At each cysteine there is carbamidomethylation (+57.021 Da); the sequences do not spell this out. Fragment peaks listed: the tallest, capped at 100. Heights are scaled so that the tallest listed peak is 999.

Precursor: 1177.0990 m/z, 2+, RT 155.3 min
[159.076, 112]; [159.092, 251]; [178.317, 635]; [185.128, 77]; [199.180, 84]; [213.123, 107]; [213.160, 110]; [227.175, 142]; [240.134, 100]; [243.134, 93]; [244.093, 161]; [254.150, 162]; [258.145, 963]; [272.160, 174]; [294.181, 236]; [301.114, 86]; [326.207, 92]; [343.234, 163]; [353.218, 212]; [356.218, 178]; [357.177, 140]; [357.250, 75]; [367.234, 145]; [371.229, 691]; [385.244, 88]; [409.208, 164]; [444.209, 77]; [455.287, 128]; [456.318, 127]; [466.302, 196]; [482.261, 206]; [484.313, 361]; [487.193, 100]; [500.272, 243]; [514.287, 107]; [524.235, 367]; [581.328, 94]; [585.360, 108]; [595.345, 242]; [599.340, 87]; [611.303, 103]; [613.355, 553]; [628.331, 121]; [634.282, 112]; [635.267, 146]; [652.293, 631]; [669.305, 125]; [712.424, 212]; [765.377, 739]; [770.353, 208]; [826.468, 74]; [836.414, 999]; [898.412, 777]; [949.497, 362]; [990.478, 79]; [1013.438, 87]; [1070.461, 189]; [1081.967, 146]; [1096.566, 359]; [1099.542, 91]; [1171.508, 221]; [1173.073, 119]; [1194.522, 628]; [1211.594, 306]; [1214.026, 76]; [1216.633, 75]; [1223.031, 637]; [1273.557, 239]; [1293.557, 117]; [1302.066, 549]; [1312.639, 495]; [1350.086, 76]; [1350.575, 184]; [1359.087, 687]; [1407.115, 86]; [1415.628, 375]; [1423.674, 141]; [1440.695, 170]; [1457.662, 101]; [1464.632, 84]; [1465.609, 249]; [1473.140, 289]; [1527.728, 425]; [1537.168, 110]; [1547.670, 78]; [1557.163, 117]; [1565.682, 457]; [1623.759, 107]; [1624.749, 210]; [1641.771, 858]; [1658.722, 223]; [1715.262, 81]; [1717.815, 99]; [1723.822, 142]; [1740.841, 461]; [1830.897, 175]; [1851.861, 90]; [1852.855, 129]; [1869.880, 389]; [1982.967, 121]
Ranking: {"SAVLLEVNSQTDFLALQDDFK": "weak", "SAVILEVNSQTDFLALQDDFK": "weak"}
The sequence fits with Ile and with Leu.
Ions assigned (best match):
836.41	y(7)
258.15	b(3)
1641.77	y(14)
765.38	y(6)
371.23	b(4)
652.29	y(5)
613.36	b(6)
1312.64	y(11)
1740.84	y(15)
1527.73	y(13)
1869.88	y(16)
524.24	y(4)
949.50	y(8)
484.31	b(5)
1096.57	y(9)
1211.59	y(10)
595.35	b(6)-H2O
294.18	y(2)
353.22	b(4)-H2O
712.42	b(7)
1624.75	y(14)-NH3
466.30	b(5)-H2O
356.22	internal LLE
1440.70	y(12)
409.21	y(3)
343.23	a(4)
244.09	internal QD
635.27	y(5)-NH3
227.18	internal LL
1723.82	y(15)-NH3
1423.67	y(12)-NH3
357.18	internal LQD
1852.86	y(16)-NH3
455.29	internal VLLE
456.32	a(5)
1982.97	y(17)
634.28	y(5)-H2O
159.08	b(2)
213.16	internal VL
585.36	a(6)
1623.76	y(14)-H2O
240.13	b(3)-H2O
243.13	internal LE
1851.86	y(16)-H2O
199.18	internal LL-CO
185.13	internal LA
826.47	b(8)

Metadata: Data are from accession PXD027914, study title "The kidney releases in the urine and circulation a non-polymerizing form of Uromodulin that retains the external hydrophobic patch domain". Recorded for this sample: organism: Homo sapiens; method: Orbitrap Fusion Lumos, trypsin digest, EThcD. Proteins were proteolysed with trypsin. MS/MS fragmentation: HCD.